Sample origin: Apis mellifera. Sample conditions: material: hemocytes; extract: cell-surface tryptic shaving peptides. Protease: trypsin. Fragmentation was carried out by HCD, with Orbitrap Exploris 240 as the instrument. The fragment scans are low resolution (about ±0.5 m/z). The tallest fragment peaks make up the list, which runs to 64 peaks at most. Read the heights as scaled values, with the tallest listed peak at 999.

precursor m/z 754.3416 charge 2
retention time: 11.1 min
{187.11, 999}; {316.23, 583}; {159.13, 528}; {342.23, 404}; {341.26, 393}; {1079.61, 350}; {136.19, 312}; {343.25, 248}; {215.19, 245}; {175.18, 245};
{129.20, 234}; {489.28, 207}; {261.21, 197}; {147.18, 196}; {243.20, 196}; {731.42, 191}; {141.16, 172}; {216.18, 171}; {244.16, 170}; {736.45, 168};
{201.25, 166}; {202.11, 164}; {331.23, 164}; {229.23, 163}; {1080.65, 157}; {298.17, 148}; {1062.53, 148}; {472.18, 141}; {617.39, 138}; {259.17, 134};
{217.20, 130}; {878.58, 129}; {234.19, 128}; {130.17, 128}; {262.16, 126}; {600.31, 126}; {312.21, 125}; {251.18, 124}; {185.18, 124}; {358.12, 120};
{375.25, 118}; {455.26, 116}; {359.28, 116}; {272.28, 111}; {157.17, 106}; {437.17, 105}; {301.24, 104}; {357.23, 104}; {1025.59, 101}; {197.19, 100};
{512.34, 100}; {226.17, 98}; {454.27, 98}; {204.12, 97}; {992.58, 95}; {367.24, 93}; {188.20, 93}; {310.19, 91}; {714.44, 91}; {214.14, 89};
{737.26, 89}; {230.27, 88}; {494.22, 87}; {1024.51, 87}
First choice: GEEISNFNQNNNK, probability 0.99
Precursor error: -0.8 ppm
Explained intensity: 43%
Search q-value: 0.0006
Observed mass: 1506.669 Da
Termini: one end was not made by the enzyme
Order not fixed by the main ion series: G1-E2
Peak assignments:
| m/z | ion |
|---|---|
| 187.11 | b2 |
| 316.23 | b3 |
| 159.13 | a2 |
| 1079.61 | y9 |
| 129.20 | y1-H2O |
| 489.28 | y4 |
| 261.21 | y2 |
| 147.18 | y1 |
| 243.20 | y2-H2O |
| 731.42 | y6 |
| 1080.65 | y9 13C |
| 298.17 | b3-H2O |
| 1062.53 | y9-NH3 |
| 617.39 | y5 |
| 878.58 | y7 |
| 600.31 | y5-NH3 |
| 375.25 | y3 |
| 357.23 | y3-H2O |
| 992.58 | y8 |